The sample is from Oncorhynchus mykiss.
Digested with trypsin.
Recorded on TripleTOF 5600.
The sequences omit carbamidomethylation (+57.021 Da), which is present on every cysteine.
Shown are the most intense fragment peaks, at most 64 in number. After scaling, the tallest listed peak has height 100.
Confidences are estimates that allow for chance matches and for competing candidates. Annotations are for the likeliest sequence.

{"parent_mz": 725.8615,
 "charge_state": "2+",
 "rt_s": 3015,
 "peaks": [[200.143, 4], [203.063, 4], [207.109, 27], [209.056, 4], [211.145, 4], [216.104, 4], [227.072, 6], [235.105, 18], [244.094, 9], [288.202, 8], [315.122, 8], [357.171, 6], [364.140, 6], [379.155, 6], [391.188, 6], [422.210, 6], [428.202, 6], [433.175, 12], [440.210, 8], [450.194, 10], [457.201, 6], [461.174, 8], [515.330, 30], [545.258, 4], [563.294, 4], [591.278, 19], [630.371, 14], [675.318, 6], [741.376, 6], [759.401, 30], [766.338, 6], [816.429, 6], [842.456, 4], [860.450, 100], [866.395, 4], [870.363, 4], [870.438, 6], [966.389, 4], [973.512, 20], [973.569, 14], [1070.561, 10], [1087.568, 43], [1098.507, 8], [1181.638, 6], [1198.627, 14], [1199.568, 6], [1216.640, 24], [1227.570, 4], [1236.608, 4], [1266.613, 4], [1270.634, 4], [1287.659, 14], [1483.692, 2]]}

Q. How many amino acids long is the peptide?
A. 12 residues in total.

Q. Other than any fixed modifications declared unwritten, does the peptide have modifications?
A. No, there is none to report.

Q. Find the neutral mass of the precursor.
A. 1449.708 Da, which is the difference m/z − 1.00728 multiplied by 2.

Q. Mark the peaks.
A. y2 +IR (288.202) | y4 +NL (515.330) | y6 +ED (759.401) | y7 +T (860.450) | y9 +NL (1087.568) | y11 +AE (1287.659) | b2 +YA (235.105) | b5 +ENL (591.278) | y6-18 (741.376) | y7-17(2+) (422.210) | y9-17 (1070.561) | y10-18 (1198.627) | y11-17 (1270.634) | b4-17 (461.174) | a2 (207.109) | internal EN (244.094)

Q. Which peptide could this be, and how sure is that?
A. YAENLTEDNLIR (near certain, 99%)

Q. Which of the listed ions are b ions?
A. b2 and b5.

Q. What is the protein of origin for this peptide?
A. protein-glutamine gamma-glutamyltransferase (LOC110528485, A0A8C7UTF8), residues 2359 to 2370; number of other genes with the same peptide: 3.

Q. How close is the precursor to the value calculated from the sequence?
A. That is an error of -1.1 ppm, since the calculated m/z is 725.8623.

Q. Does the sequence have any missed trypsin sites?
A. None present.